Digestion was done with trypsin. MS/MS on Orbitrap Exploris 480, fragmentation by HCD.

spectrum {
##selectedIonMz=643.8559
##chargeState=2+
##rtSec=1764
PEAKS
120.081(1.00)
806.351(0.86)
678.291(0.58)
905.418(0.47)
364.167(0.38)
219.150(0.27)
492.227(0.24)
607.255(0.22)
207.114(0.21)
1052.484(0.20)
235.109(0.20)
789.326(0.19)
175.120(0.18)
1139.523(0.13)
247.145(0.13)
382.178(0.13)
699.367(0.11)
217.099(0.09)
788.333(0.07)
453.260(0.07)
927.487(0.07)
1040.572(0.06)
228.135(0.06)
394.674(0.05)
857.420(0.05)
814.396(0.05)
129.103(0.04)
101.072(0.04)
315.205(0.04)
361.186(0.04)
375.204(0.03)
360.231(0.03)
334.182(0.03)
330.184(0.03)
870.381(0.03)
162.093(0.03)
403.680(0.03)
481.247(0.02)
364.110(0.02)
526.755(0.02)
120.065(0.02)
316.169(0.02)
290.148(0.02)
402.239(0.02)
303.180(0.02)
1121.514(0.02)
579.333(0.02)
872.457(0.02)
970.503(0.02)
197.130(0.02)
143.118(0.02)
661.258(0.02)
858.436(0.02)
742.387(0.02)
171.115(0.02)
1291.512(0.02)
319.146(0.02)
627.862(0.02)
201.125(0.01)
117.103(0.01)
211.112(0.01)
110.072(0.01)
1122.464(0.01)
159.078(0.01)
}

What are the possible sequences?
FVILDPEASPAK
Conf.: 0.99

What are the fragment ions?
120.081 is F immonium | 219.150 is a2 | 247.145 is b2 | 699.367 is y7 | 927.487 is y9 | 1040.572 is y10 | 814.396 is y8 | 129.103 is y1-H2O | 315.205 is y3 | 360.231 is b3 | 402.239 is y4 | 201.125 is y2-NH3
Likely co-fragmented peptide: FSFVQADMADR/2 at m/z 643.80, with 175.120 is y1 | 235.109 is b2 | 290.148 is y2 | 361.186 is y3 | 382.178 is b3 | 481.247 is b4 | 492.227 is y4 | 607.255 is y5 | 678.291 is y6 | 806.351 is y7 | 905.418 is y8 | 1052.484 is y9 | 1139.523 is y10